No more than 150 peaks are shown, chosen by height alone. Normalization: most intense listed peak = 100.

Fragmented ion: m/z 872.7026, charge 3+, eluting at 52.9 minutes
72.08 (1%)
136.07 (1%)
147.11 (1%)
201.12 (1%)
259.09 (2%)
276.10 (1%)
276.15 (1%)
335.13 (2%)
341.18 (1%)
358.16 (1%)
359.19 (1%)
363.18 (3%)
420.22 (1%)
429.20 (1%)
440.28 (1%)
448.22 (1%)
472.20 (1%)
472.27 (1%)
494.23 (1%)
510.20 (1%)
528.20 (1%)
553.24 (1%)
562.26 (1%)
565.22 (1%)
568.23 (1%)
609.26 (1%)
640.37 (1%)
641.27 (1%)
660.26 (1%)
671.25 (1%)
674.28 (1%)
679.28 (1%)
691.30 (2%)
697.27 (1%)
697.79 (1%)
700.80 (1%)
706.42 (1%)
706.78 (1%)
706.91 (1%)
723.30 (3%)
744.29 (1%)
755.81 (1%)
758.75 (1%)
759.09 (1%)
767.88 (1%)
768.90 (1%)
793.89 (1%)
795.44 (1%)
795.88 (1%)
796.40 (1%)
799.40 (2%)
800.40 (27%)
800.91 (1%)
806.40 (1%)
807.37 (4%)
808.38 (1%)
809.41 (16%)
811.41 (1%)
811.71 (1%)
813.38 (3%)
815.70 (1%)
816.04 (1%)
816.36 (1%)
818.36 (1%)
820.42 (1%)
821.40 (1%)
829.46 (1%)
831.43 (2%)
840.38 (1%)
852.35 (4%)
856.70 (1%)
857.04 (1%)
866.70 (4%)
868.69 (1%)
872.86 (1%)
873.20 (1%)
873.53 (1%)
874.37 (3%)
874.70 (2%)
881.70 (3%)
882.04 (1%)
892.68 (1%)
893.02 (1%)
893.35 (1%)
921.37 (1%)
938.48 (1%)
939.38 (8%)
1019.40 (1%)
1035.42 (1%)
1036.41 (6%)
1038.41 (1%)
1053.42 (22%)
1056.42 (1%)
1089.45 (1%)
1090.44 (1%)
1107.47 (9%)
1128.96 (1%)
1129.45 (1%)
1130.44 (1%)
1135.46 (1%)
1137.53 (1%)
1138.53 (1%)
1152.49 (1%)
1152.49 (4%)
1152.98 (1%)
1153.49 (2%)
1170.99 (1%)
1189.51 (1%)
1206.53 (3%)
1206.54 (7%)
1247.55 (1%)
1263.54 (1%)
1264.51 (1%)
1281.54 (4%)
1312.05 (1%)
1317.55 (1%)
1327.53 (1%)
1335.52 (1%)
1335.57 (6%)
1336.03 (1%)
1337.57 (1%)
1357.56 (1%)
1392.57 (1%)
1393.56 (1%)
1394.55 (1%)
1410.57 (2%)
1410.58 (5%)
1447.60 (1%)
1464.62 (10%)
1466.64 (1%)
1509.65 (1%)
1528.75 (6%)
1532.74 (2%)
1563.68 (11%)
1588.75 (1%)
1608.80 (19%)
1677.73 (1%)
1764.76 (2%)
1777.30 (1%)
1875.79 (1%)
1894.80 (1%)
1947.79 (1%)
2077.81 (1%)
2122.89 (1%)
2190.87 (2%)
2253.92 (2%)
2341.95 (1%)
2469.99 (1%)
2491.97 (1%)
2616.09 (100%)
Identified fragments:
276.15 → y2
363.18 → y3
494.23 → y4
609.26 → y5
723.30 → y6
852.35 → y7
939.38 → y8
1053.42 → y9
1152.49 → y10
1281.54 → y11
641.27 → y11^2
1410.57 → y12
1509.65 → y13
335.13 → b3
448.22 → b4
562.26 → b5
691.30 → b6
1036.41 → b9
1107.47 → b10
1206.53 → b11
1335.57 → b12
1464.62 → b13
1563.68 → b14
1677.73 → b15
1764.76 → b16
2122.89 → b19
2253.92 → b20
2469.99 → b22
921.37 → y8-18
1035.42 → y9-18
1135.46 → y10-17
568.23 → y10-17^2
1263.54 → y11-18
1264.51 → y11-17
1392.57 → y12-18
1393.56 → y12-17
697.27 → y12-17^2
674.28 → b6-17
1019.40 → b9-17
1089.45 → b10-18
1090.44 → b10-17
1189.51 → b11-17
1317.55 → b12-18
1447.60 → b13-17
1875.79 → b17-18
420.22 → a4
866.70 → p-18^3
2616.09 → p
429.20 → int. EEAV
472.20 → int. EEVN
Best candidate: YGNLNESEEAVEEVNSENDMSEK, almost certain
Formula: C105H162N28O48S
Bonds covered: 18 of 22
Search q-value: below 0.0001
Source protein: Single-stranded DNA-binding protein (CPM_0454, A0A1N5T734)
Protein positions: 93-115
Species: Cuniculiplasma divulgatum
Measured neutral mass: 2615.086 Da
Order not fixed by the main ion series: Y1-N3, S7-E9

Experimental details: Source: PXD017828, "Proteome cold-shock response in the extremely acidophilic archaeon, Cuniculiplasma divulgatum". Origin (species): Cuniculiplasma divulgatum. Experimental condition: strain: S5 (JCM 30642T); material: cells; medium: modified DSMZ medium 88. Proteolytic enzyme: trypsin.